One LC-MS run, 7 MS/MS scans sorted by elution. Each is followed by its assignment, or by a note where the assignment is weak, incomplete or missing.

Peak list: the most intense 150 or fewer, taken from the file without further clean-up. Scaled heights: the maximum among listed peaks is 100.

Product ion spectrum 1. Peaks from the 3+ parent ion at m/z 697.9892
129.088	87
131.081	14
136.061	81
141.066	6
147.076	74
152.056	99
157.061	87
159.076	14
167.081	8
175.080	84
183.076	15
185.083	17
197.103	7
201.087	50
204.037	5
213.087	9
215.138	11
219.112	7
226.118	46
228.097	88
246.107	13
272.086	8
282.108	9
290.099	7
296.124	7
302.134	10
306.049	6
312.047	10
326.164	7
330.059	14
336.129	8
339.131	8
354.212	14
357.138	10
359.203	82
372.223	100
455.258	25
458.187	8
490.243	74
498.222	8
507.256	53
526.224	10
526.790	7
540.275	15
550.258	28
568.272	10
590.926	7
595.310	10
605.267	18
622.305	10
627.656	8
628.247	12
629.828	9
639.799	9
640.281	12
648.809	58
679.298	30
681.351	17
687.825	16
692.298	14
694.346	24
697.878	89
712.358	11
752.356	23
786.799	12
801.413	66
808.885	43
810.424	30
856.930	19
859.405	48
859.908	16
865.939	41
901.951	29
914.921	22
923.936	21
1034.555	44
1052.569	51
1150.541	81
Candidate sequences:
1) SSAETLESHPDIGKST[Phospho]PQK [85%]
2) SSAETLESHPDIGKS[Phospho]TPQK [15%]
Monoisotopic mass: 2090.9521 Da
Explained intensity: 37%
Backbone bonds with an ion: 8 of 18
Marked peaks, assuming the first:
ion	m/z
y3	372.223
b3-18	228.097
b2-18	157.061
y10	1150.541
a2	147.076
y10-98	1052.569
y15^2	859.405
y14^2	808.885
y12-17^2	679.298
y15-98^2	810.424
y4-98	455.258
y13^2	752.356
y16-18^2	914.921
y16^2	923.936
y15^2+i	859.908
y12^2	687.825
y3-18	354.212
b3	246.107
y5	640.281
b4-18	357.138
y11-98^2	595.310
internal AET	302.134
b5-18	458.187
y10-98^2	526.790

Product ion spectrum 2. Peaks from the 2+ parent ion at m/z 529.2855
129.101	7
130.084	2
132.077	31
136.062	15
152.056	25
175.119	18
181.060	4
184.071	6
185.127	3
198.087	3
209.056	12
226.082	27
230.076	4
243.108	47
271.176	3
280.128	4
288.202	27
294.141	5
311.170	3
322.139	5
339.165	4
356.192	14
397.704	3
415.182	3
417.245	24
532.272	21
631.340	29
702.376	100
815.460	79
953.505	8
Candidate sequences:
1) NQIAVDEIR [99%]
Monoisotopic mass: 1056.5564 Da
Explained intensity: 75%
Backbone bonds with an ion: 7 of 8
Marked peaks:
ion	m/z
y6	702.376
y7	815.460
b2	243.108
y5	631.340
b2-17	226.082
y2	288.202
y3	417.245
y4	532.272
y1	175.119
b3	356.192
b3-17	339.165
internal AVDE	415.182
internal IA	185.127
y2-17	271.176

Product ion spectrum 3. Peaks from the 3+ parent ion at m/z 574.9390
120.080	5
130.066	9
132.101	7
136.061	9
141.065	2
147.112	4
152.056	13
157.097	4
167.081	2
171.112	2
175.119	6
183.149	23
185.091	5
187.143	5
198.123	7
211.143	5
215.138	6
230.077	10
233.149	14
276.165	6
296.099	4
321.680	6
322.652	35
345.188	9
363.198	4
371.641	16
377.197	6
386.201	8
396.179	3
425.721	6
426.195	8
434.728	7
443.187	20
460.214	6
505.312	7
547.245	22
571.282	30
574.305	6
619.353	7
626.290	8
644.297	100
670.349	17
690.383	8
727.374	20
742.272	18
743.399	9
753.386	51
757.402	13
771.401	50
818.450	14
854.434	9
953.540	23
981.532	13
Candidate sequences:
1) GRIEDVTPIPS[Phospho]DSTR [55%]
2) GRIEDVTPIPSDS[Phospho]TR [40%]
Marked peaks, assuming the first:
ion	m/z
y6-98	644.297
b7-18	753.386
b7	771.401
y6-98^2	322.652
b5	571.282
a9	953.540
internal PI-28	183.149
y5-98	547.245
y6	742.272
b6	670.349
y6^2	371.641
b9	981.532
y3-18	345.188
y8-98	854.434
a7	743.399
b7^2	386.201
b8^2	434.728
y4-18	460.214
y1	175.119
y2	276.165
b7-18^2	377.197
b8-18^2	425.721
internal PI	211.143
y3	363.198

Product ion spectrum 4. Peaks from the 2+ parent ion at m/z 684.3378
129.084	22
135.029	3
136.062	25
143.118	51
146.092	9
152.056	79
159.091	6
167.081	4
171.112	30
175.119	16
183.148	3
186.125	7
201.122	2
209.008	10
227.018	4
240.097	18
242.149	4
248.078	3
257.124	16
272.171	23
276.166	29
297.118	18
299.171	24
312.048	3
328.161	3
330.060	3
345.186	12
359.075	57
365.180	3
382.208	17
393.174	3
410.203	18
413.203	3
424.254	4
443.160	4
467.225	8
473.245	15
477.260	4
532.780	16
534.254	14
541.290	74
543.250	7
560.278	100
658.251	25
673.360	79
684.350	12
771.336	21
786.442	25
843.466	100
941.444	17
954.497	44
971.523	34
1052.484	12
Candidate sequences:
1) GIQQGLLSQS[Phospho]TR [95%]
Monoisotopic mass: 1366.6606 Da
Explained intensity: 56%
Backbone bonds with an ion: 8 of 11
Marked peaks:
ion	m/z
y5-98	560.278
y8-98	843.466
y6-98	673.360
a2	143.118
y9-98	971.523
b2	171.112
y2	276.166
y5	658.251
y7-98	786.442
b3	299.171
y6	771.336
b4-17	410.203
y8	941.444
y1	175.119
internal QQ	257.124
y4-98	473.245
y3-98	345.186
y9-17	1052.484
b5-17	467.225
internal IQ	242.149
y3	443.160
internal LS	201.122

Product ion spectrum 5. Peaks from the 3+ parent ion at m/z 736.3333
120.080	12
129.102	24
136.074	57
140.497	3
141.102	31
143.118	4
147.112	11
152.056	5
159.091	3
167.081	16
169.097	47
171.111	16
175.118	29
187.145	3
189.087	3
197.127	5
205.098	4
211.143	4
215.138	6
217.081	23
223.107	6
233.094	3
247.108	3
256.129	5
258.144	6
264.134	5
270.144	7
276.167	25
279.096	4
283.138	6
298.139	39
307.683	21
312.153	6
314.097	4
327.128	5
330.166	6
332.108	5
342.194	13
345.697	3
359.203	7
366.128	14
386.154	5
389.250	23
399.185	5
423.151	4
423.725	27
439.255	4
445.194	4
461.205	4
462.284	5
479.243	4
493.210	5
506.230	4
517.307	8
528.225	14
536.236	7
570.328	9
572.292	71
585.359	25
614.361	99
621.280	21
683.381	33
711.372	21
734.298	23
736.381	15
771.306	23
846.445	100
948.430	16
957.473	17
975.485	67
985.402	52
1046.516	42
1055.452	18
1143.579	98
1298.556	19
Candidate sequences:
1) LGSYDSELTPAEYS[Phospho]PQLTR [99%]
Monoisotopic mass: 2205.9831 Da
Explained intensity: 76%
Backbone bonds with an ion: 9 of 18
Marked peaks:
ion	m/z
y7-98	846.445
y5	614.361
y10-98	1143.579
y10-98^2	572.292
y8-98	975.485
Y immonium	136.074
internal PA	169.097
y9-98	1046.516
internal PAE	298.139
y6-98	683.381
internal PA-28	141.102
y1	175.118
y7-98^2	423.725
y2	276.167
internal SE	217.081
b7-18	734.298
y3	389.250
y10^2	621.280
y5^2	307.683
y8-18	1055.452
b2	171.111
b9-18	948.430
internal SYD	366.128
y8-18^2	528.225
y6-98^2	342.194
y4	517.307
b5	536.236
internal TPA	270.144
internal LT	215.138
internal SEL	330.166
b3	258.144
internal SEL-18	312.153
internal DSE	332.108
internal TPAE	399.185
internal LT-18	197.127
internal YD	279.096
internal DSE-18	314.097
a2	143.118
internal GSYD	423.151
internal DSEL	445.194
internal PAEY	461.205
internal LT-28	187.145
internal SE-28	189.087

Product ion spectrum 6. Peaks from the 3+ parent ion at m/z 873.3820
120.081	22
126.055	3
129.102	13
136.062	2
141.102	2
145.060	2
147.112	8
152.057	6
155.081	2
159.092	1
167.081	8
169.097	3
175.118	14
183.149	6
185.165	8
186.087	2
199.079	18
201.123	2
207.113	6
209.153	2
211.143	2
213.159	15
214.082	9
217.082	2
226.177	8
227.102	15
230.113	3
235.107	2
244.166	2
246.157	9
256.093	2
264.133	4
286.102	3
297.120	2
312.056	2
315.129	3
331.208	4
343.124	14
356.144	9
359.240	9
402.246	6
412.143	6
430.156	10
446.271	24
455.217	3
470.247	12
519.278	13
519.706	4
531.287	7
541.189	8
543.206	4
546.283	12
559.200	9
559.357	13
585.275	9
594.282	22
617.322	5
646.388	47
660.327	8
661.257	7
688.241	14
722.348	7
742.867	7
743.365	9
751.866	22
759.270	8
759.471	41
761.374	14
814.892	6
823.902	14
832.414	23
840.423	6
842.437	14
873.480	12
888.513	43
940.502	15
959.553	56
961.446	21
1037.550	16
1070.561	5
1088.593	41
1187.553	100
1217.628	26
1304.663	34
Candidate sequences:
1) DSSC[Carbamidomethyl]KT[Phospho]PEVSFLPEEATEEAGVR [35%]
2) DSSC[Carbamidomethyl]KTPEVS[Phospho]FLPEEATEEAGVR [20%]
3) DS[Phospho]SC[Carbamidomethyl]KTPEVSFLPEEATEEAGVR [20%]
4) DSS[Phospho]C[Carbamidomethyl]KTPEVSFLPEEATEEAGVR [15%]
Marked peaks, assuming the first:
ion	m/z
y11	1187.553
y8	832.414
F immonium	120.081
y11^2	594.282
y9	961.446
y7	761.374
y1	175.118
y7-18	743.365
y11-18^2	585.275
internal PEE	356.144
y6	660.327
b6-98	661.257
y5	531.287
y4	402.246
y3	331.208

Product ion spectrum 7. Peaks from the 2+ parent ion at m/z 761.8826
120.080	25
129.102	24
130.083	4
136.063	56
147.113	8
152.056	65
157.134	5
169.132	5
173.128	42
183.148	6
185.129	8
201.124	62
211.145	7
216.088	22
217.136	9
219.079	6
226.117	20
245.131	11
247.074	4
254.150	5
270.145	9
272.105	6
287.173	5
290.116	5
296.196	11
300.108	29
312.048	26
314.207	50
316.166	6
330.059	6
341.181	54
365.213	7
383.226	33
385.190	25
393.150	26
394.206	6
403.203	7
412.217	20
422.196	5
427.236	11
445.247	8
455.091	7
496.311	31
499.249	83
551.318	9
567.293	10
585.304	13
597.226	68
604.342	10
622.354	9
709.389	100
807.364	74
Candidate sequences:
1) SILMASIPLPDKAS[Phospho] [90%]
Monoisotopic mass: 1521.7514 Da
Explained intensity: 58%
Backbone bonds with an ion: 5 of 13
Marked peaks:
ion	m/z
y7-98	709.389
y5-98	499.249
y7	807.364
y5	597.226
b2	201.124
internal PDK	341.181
b3	314.207
a2	173.128
internal PDKA	412.217
b6-18	585.304
b3-18	296.196
internal LM	245.131
b4-18	427.236
internal PLPDK	551.318
internal LM-28	217.136
internal PLPDKA	622.354
b4	445.247
internal IP	211.145
internal LMAS	403.203
internal LMA	316.166
internal IP-28	183.148
internal MAS-18	272.105
internal MAS	290.116
y3-98	287.173

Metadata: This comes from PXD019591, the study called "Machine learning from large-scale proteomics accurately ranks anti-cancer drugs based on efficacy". The sample was sourced from Homo sapiens. Peptides were produced with trypsin as the protease. Data were collected on Q Exactive Plus.